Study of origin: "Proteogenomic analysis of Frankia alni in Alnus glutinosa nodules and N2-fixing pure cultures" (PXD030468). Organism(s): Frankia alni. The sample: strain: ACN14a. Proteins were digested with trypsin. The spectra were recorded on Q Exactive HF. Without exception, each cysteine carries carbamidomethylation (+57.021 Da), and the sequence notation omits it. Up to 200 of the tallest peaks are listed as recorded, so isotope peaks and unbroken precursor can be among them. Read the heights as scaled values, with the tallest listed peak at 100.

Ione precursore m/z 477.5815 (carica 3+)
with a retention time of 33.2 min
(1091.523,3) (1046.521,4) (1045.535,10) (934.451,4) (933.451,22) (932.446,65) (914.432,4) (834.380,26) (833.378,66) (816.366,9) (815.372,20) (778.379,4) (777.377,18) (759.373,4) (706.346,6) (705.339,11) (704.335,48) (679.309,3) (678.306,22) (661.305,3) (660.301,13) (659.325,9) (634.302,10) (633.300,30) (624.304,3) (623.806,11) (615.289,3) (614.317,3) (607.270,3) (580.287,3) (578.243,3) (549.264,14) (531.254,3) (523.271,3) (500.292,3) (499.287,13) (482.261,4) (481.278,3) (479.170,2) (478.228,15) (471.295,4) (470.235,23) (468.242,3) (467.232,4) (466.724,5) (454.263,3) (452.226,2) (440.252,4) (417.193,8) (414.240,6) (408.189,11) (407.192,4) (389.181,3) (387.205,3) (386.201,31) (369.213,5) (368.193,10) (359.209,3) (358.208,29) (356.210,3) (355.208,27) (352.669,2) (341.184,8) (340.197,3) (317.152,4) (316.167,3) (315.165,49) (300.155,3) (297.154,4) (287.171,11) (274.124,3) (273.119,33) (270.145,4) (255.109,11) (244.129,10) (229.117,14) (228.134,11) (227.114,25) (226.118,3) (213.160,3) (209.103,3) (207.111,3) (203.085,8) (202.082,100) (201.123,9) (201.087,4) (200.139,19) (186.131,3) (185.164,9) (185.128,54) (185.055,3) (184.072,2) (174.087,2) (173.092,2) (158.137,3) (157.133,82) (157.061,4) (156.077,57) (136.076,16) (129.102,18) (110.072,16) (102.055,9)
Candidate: IASNIVEAYDKAH
Confidence: very high
Calculated mass: 1429.7201 Da
Error: +1.8 ppm
Cleavages seen: 12 of 12
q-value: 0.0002
From protein: Lysyl tRNA synthetase-like protein (FRAAL5690, Q0RDZ4)
Protein positions: 101-113
Measured neutral mass: 1429.723 Da
Fragment annotation: Imm-E = 102.06; Imm-H = 110.07; Imm-Y = 136.08; y1 = 156.08; a2 = 157.13; a2 13C = 158.14; internal EA-CO = 173.09; internal SN-CO = 174.09; internal SN-H2O = 184.07; b2 = 185.13; internal IV-CO = 185.16; b2 13C = 186.13; internal KA = 200.14; internal EA = 201.09; internal VE-CO = 201.12; internal SN = 202.08; internal SN 13C = 203.09; y2-H2O = 209.10; internal IV = 213.16; y2 = 227.11; internal NI = 228.13; internal VE = 229.12; internal DK = 244.13; internal ASN-H2O = 255.11; internal ASN = 273.12; internal ASN 13C = 274.12; internal SNI-H2O = 297.15; internal VEA = 300.16; internal SNI = 315.17; internal SNI 13C = 316.17; y5^2+ = 317.15; y6^2+ = 352.67; y3 = 355.21; y3 13C = 356.21; a4 = 358.21; a4 13C = 359.21; b4-H2O = 368.19; b4 = 386.20; b4 13C = 387.21; internal YDK = 407.19; y7-H2O^2+ = 408.19; y7^2+ = 417.19; y4-H2O = 452.23; y8^2+ = 466.72; y4 = 470.24; a5 = 471.30; internal AYDK = 478.23; b5-H2O = 481.28; b5-NH3 = 482.26; b5 = 499.29; b5 13C = 500.29; y9^2+ = 523.27; y10^2+ = 580.29; y5-H2O = 615.29; y11^2+ = 623.81; y11^2+ 13C = 624.30; y5 = 633.30; y5 13C = 634.30; y12^2+ = 659.33; y6 = 704.34; y6 13C = 705.34; y6 13C2 = 706.35; y7-H2O = 815.37; y7 = 833.38; y7 13C = 834.38; y8-H2O = 914.43; y8 = 932.45; y8 13C = 933.45; y8 13C2 = 934.45; y9 = 1045.54